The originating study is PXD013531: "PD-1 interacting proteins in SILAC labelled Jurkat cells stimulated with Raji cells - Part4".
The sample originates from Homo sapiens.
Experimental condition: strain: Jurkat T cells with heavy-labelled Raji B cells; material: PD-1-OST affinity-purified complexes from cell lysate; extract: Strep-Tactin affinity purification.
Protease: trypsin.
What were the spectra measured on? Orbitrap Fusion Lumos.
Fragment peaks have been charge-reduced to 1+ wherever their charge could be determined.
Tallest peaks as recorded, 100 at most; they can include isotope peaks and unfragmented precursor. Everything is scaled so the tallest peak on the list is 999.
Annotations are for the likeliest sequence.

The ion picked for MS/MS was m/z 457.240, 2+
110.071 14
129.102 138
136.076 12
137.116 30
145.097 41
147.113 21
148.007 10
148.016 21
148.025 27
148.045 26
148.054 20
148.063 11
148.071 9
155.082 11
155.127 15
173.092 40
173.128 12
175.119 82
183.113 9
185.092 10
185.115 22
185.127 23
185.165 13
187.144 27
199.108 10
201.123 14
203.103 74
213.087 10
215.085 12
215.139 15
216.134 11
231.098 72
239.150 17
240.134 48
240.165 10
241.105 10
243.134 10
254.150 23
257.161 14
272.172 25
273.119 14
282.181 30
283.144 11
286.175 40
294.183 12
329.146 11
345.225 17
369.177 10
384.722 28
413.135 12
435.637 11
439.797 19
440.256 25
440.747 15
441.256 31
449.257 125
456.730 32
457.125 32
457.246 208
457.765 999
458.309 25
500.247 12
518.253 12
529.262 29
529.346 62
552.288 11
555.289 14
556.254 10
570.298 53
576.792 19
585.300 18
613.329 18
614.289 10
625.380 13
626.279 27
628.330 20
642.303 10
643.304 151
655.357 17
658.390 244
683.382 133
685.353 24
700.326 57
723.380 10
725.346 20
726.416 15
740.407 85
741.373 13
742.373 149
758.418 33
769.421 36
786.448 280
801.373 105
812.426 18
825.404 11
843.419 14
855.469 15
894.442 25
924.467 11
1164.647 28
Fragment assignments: 155.127 = y1+; 441.256 = y4+; 570.298 = y5+; 683.382 = y6+; 812.426 = y7+; 231.098 = b2+; 137.116 = y1-H2O+; 552.288 = y5-H2O+; 213.087 = b2-H2O+; 203.103 = a2+
Assignment: TEIEGTQK(+8)
Estimated probability: 0.85
Modifications: a heavy SILAC label on K8; Calculated mass: 912.4644 Da; Explained intensity: 10%; Backbone bonds with an ion: 5 of 7; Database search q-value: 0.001; Source protein: Protein-tyrosine kinase 2-beta (PTK2B, Q14289); Species: Homo sapiens; Neutral mass: 912.465 Da; Stretches of unproven order: G5-Q7